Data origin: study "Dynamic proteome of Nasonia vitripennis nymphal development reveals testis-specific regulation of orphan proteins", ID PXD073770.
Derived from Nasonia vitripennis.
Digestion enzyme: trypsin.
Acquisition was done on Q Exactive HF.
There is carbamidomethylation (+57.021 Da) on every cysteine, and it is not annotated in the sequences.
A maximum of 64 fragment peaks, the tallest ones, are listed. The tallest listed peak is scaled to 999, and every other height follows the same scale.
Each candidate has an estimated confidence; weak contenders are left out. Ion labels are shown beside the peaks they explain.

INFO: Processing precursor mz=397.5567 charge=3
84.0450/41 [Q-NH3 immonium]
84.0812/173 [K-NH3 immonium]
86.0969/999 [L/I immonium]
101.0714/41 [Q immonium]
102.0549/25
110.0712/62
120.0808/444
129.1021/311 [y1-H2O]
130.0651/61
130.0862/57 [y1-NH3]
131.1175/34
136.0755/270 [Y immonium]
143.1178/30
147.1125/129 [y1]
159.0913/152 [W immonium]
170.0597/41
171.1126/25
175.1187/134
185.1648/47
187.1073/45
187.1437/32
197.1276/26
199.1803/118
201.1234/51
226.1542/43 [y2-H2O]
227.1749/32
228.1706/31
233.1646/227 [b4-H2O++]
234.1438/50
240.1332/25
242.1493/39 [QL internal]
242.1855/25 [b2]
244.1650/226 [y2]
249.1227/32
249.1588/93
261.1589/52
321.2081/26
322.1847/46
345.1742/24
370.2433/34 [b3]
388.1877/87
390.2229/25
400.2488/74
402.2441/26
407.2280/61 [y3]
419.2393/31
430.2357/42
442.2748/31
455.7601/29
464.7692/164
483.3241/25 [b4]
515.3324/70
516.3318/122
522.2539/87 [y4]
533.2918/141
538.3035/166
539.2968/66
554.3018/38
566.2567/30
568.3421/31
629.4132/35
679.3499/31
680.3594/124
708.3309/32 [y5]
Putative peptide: LKQLWDYPK
Confidence: confident, 99%
PTMs: none
Theoretical neutral mass: 1189.6495 Da
Precursor error: -1.1 ppm
Organism: Nasonia vitripennis